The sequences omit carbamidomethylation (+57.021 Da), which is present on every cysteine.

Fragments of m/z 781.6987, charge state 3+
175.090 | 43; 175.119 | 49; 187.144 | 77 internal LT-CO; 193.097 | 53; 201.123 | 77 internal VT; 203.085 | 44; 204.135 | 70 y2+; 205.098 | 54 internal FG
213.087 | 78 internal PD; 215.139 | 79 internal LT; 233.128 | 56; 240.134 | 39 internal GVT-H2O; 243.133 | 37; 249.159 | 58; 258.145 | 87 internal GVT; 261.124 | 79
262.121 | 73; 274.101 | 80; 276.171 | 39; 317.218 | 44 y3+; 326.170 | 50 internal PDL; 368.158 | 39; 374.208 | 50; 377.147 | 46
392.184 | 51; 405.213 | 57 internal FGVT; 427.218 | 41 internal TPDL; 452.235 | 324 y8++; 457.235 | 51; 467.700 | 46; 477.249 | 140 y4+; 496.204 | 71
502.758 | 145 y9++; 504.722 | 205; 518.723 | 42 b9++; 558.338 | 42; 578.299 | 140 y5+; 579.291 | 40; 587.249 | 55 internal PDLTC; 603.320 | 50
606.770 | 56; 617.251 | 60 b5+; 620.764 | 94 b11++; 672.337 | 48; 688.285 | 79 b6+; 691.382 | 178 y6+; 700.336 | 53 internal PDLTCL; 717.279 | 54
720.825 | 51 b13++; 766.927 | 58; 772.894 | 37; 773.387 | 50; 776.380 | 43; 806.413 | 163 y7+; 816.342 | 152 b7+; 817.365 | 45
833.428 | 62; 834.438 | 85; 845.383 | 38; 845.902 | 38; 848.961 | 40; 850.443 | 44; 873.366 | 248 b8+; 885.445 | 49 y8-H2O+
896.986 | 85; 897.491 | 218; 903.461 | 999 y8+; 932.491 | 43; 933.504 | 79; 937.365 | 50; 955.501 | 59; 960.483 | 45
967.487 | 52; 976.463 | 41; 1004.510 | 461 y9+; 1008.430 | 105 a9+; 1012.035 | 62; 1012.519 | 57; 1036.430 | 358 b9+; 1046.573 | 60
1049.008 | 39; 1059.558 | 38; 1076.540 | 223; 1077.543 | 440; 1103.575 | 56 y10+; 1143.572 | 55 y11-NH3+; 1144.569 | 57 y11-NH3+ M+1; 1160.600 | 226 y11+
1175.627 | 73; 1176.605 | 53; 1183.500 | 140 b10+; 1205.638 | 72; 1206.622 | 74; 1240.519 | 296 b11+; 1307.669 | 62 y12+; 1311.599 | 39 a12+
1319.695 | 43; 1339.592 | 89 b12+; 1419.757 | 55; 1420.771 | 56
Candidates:
1) VGYHCAQGYFGVTPDLTCLGK | secure
Precursor error: -3.5 ppm | Explained intensity: 59% | Order not shown by the fragments: V1-C5, G20-K21

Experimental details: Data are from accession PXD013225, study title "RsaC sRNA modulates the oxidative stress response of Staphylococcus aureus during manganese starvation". This one is from Staphylococcus aureus. The study examines how the atypical small RNA RsaC of Staphylococcus aureus controls the oxidative stress response, manganese import and nutritional immunity. Label-free proteomics compared cytoplasmic proteins of tested strains grown for 6 h in BHI or in manganese-depleted (chelex-treated) BHI with or without added MnCl2. Cytoplasmic protein extracts from cells grown 6 h, trypsin digestion, label-free spectral count nanoLC-MS/MS (TripleTOF 5600 or Q Exactive), in triplicate. Cleavage enzyme: trypsin.